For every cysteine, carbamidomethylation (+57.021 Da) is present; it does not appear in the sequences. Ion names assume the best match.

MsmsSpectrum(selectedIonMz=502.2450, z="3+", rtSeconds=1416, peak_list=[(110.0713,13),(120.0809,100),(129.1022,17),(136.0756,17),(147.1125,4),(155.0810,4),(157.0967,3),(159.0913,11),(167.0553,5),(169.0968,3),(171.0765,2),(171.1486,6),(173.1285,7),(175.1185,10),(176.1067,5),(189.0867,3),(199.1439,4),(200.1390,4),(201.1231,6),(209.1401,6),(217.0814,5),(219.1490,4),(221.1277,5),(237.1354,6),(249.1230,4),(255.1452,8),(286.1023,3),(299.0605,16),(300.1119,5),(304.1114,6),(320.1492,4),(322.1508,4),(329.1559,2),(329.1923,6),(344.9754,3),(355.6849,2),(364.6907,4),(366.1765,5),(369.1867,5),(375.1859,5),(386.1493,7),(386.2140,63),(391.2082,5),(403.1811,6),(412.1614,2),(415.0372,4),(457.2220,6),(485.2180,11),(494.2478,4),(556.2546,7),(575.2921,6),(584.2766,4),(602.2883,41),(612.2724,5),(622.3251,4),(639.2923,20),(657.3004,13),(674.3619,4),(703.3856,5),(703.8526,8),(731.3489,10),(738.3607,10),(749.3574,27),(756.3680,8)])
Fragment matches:
- y1, 175.1185
- y3, 329.1923
- y4, 386.2140
- y6, 602.2883
- y7, 749.3574
- y7++, 375.1859
- b3, 386.1493
- b4, 485.2180
- b5, 556.2546
- b6, 657.3004
- b6++, 329.1559
- b7, 756.3680
- y2-NH3, 255.1452
- y4-NH3, 369.1867
- y6-H2O, 584.2766
- y7-H2O, 731.3489
- y7-H2O++, 366.1765
- b3-CH4SO, 322.1508
- b6-H2O, 639.2923
- b6-H2O++, 320.1492
- b7-H2O, 738.3607
- a4, 457.2220
- int GP, 155.0810
- int TV-CO, 173.1285
- int TD-CO, 189.0867
- int TV, 201.1231
- int HV-CO, 209.1401
- int TD, 217.0814
- int FT-CO, 221.1277
- int HV, 237.1354
- int FT, 249.1230
- immonium H, 110.0713
- immonium F, 120.0809
Candidate peptides:
1) TM[Oxidation]HVATVFTDGGPR (0.99)
Modifications: oxidation on M2; Molecular formula: C64H101N19O21S; Theoretical neutral mass: 1503.7140 Da; Share of listed intensity explained: 71%; Protein match: Protein HEG homolog 1 (HEG1, Q9ULI3); Order taken from the database: T1-H3, T9-D10, G12-P13

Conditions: Origin (species): Homo sapiens. Experimental condition: material: urine; clinical group: healthy; extract: protein fraction (ultrafiltration retentate, digested); fraction: fraction 6; method: LC-MS/MS, Q Exactive. Dissociation method: HCD.